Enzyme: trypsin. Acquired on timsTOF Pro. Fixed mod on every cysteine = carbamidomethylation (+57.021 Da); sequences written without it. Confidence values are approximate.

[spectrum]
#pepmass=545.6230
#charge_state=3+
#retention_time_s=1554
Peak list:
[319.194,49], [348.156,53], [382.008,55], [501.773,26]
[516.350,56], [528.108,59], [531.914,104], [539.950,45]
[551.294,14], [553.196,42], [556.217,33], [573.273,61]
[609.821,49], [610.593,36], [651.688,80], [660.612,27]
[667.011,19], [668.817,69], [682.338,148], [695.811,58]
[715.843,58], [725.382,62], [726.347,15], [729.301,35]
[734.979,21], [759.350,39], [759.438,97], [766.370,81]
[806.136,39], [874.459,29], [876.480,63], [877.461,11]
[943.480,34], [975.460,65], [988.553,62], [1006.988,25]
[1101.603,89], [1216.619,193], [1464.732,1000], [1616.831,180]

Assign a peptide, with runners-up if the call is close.
GITFDNLDQDAGLKK
P(correct): 99%

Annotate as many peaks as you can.
m/z 516.350: y_5
m/z 539.950: p-NH3³⁺
m/z 551.294: y_10²⁺
m/z 682.338: y_12²⁺
m/z 759.438: y_7
m/z 874.459: y_8
m/z 1101.603: y_10
m/z 1216.619: y_11
m/z 1464.732: y_13